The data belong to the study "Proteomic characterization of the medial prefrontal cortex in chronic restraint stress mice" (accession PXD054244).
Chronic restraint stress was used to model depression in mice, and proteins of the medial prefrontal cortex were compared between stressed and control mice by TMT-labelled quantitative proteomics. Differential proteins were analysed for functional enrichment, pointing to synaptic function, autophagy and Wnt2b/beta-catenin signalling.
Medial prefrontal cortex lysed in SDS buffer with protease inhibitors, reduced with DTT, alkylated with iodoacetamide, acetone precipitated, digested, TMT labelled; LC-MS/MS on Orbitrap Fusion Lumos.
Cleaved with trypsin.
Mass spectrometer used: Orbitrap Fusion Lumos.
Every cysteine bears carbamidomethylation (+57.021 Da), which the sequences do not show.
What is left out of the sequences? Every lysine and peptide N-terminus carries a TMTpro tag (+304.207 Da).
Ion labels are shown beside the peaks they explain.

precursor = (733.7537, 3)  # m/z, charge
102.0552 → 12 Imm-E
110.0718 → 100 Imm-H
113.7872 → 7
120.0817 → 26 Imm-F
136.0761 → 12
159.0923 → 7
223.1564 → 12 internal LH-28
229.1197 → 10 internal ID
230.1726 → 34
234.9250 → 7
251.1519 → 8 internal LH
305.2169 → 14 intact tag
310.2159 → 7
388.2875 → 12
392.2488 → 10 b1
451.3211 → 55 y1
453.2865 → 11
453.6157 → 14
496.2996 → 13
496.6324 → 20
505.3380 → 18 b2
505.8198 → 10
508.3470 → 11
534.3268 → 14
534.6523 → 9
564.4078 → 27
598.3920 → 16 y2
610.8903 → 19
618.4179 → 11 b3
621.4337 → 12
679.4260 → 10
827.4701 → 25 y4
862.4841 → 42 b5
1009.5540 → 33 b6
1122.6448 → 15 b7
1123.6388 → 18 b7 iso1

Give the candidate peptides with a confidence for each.
SIIDEFLHINDFK, very strong, 99%

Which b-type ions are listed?
b1, b2, b3, b5, b6 and b7.

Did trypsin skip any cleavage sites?
No.

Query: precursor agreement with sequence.
The calculated m/z is 733.7484, so the error is +7.3 ppm.

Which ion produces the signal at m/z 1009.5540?
The signal at m/z 1009.5540 corresponds to b6, namely the first 6 residues (SIIDEF), charge 1+.